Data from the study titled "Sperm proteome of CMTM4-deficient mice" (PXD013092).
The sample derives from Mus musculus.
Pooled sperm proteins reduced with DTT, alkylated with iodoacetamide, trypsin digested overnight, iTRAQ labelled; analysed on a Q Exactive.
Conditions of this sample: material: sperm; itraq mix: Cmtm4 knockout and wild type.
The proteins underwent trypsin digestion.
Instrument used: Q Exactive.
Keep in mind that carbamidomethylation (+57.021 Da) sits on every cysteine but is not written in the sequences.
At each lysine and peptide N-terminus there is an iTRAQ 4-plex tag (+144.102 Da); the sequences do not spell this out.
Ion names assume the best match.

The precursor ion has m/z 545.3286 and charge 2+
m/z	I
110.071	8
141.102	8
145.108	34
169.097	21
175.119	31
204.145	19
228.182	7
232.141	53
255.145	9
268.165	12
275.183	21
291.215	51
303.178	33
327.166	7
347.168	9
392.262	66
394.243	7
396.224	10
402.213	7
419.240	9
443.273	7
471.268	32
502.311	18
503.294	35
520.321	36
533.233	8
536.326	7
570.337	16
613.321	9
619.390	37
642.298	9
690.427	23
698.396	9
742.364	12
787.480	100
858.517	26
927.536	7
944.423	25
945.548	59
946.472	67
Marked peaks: 141.10 [internal-AP-CO], 145.11 [tag ion], 169.10 [internal-AP], 204.15 [a1], 232.14 [b1], 268.17 [internal-PAV], 275.18 [a2], 291.22 [y1], 303.18 [b2], 392.26 [y2], 394.24 [y6^2+], 396.22 [internal-PAVQ], 443.27 [a4], 471.27 [b4], 502.31 [y3-H2O], 503.29 [y3-NH3], 520.32 [y3], 536.33 [prec-H2O^2+], 570.34 [b5], 619.39 [y4], 690.43 [y5], 698.40 [b6], 787.48 [y6], 858.52 [y7]
Hits: {"SAPAVQTK": "near certain"}
Monoisotopic mass: 1088.6433 Da
Precursor error: -0.6 ppm
Explained intensity: 71%
Bonds covered: 7 of 7
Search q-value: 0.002
Protein's organism: Mus musculus
Specificity: one end was not made by the enzyme
Residues whose order the peaks leave open: none